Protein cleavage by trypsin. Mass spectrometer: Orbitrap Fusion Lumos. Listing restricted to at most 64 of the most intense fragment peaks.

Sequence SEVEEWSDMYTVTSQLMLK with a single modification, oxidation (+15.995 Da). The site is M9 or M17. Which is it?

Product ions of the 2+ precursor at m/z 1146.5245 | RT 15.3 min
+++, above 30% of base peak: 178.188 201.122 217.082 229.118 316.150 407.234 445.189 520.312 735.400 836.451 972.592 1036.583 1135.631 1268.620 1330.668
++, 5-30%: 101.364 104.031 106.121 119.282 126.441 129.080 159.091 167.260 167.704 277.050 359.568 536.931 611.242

The modification resides on M17; written in full, SEVEEWSDMYTVTSQLM[Oxidation]LK. Compatible with y4 at 520.312, y7 at 836.451 and y9 at 1036.583: M17. Not compatible: M9.

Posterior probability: 99%
Annotated peaks:
- 159.091: Imm-W
- 201.122: int TV
- 217.082: b2
- 229.118: int EV
- 316.150: b3
- 407.234: y3
- 445.189: b4
- 520.312: y4
- 735.400: y6
- 836.451: y7
- 1036.583: y9
- 1135.631: y10-64
- 1330.668: y11